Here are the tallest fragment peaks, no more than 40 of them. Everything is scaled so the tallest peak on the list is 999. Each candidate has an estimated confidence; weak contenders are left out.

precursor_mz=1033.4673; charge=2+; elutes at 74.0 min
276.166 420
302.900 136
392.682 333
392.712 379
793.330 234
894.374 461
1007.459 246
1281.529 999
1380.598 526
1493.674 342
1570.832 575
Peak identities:
276.166,y2 +TR
793.330,y7
894.374,y8 +T
1007.459,y9 +L
1281.529,y11 +NC(cam)
1380.598,y12 +V
1493.674,y13 +L
Suggested sequence: EDLSQLVNC(cam)LTGESEDTR [0.90]
Mods: carbamidomethylation on C9 | Elemental formula: C82H136N24O36S | Intensity explained: 69% | Species: Bos taurus

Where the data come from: Species: Bos taurus. Conditions of this sample: strain: TBL20 (BL20 infected with Theileria annulata Hissar); material: extracellular vesicles from culture supernatant; treatment: Theileria annulata infection; time: 12 hours conditioning; medium: RPMI with 20% EV-depleted fetal calf serum; extract: ultracentrifugation EV pellet, tryptic digest. For digestion, trypsin was used. These spectra were measured on Q Exactive.